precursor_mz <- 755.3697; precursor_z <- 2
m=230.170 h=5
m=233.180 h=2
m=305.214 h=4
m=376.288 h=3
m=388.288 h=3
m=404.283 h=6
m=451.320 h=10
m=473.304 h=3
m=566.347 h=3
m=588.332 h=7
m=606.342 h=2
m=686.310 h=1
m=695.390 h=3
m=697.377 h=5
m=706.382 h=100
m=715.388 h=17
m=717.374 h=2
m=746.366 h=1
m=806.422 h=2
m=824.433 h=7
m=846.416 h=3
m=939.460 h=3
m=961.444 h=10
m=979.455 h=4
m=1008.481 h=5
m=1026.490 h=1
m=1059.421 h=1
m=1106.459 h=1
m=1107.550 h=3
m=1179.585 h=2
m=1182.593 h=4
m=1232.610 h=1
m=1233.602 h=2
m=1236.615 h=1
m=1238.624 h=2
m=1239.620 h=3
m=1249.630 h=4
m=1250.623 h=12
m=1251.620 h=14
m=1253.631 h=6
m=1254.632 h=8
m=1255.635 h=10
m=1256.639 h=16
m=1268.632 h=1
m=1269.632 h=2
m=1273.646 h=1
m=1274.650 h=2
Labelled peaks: 305.21 = cleaved tag | 376.29 = a1 | 404.28 = b1 | 451.32 = y1 | 473.30 = b2-H3PO4 | 566.35 = y2 | 588.33 = b3-H3PO4 | 686.31 = b3 | 695.39 = y3 | 706.38 = p-H3PO4++ | 717.37 = b4-H3PO4 | 746.37 = p-H2O++ | 806.42 = y4-H2O | 824.43 = y4 | 846.42 = b5-H3PO4 | 939.46 = y5 | 961.44 = b6-H3PO4 | 1008.48 = y6-H3PO4 | 1059.42 = b6 | 1106.46 = y6
Sequence: [TMTpro]-VS[Phospho]DEEDK[TMTpro]
Chance of being right: 0.99
PTMs: a TMTpro tag on the N-terminus, phosphorylation on S2 and a TMTpro tag on K7 | Monoisotopic mass: 1508.7257 Da | Error: -0.5 ppm | Explained intensity: 57% | Bonds covered: 6 of 6 | Protein's organism: Homo sapiens | Order not fixed by the main ion series: none

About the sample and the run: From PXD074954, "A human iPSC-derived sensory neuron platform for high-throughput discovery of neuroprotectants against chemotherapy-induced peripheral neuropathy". Origin (species): Homo sapiens. Sample conditions: run type: fraction series; extract: Fe-NTA phosphopeptide enrichment; fraction: 7. Protease used: trypsin. Run on Orbitrap Ascend, fragmented with HCD.